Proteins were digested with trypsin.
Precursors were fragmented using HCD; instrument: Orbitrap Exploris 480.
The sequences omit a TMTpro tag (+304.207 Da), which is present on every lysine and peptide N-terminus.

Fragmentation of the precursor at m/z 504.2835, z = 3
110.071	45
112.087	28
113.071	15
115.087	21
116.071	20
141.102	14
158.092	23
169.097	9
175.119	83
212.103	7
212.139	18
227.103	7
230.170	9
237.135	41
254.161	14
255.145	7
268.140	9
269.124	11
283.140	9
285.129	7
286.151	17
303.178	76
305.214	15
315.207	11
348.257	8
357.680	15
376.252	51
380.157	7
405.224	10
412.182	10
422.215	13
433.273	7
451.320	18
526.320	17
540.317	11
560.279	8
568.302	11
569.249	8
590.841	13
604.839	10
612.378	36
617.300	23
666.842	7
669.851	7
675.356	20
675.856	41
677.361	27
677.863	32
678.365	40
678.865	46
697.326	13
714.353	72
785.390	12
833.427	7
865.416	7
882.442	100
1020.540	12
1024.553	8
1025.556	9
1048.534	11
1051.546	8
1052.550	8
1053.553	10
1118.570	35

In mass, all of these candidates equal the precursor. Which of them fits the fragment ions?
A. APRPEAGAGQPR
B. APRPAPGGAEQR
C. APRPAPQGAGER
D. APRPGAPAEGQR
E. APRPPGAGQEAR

Result: B, APRPAPGGAEQR.

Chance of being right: 99%
Peaks accounted for:
ion	m/z
immonium R-NH3	112.087
internal-PA-CO	141.102
y_1-NH3	158.092
internal-PA	169.097
y_1	175.119
internal-PGG	212.103
internal-PR	254.161
internal-APGG	283.140
y_2-NH3	286.151
y_2	303.178
cleaved tag	305.214
b_3^2+	315.207
a_1	348.257
y_7^2+	357.680
b_1	376.252
internal-PGGAE	412.182
b_9^2+	540.317
y_5	560.279
y_11^2+	568.302
b_10^2+	604.839
b_3-NH3	612.378
y_6	617.300
y_7-NH3	697.326
y_7	714.353
y_8	785.390
y_9-NH3	865.416
y_9	882.442
y_10-H2O	1020.540
y_11-NH3	1118.570